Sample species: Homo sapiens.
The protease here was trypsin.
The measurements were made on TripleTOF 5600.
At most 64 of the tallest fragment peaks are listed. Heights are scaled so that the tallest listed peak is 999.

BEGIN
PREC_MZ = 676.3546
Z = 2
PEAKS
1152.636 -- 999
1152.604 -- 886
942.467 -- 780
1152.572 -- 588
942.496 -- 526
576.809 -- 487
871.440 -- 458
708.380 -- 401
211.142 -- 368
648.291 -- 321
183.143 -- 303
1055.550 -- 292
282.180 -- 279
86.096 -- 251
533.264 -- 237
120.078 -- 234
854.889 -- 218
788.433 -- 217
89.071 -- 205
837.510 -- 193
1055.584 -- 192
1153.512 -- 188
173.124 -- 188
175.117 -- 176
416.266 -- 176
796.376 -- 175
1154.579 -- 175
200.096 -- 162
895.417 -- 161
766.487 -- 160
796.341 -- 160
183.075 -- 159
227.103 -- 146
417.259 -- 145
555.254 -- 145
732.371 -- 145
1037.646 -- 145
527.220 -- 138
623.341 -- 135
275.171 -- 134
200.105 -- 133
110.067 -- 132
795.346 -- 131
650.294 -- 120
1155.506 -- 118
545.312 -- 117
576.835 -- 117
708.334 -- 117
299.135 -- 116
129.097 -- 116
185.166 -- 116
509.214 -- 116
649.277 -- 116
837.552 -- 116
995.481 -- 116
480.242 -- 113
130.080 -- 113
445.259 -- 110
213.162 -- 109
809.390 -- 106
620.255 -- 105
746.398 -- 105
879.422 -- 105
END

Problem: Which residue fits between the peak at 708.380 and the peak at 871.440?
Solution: A difference of 163.060 is observed; it matches tyrosine (Y), residue mass 163.063.

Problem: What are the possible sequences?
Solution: AQPLAYYEAAVR (confidence 0.99)

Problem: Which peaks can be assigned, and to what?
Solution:
mz,ion
1152.604,y10
942.467,y8
576.809,y10^2
871.440,y7
708.380,y6
1055.550,y9
86.096,imm(L/I)
175.117,y1
416.266,y4
183.075,b2-NH3
527.220,int. AYYE
200.105,b2
545.312,y5

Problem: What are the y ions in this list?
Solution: y1, y4, y5, y6, y7, y8, y9 and y10.

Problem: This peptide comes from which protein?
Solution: Pseudouridylate synthase RPUSD2 (RPUSD2, Q8IZ73), residues 172 to 183.

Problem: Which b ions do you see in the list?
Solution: b2.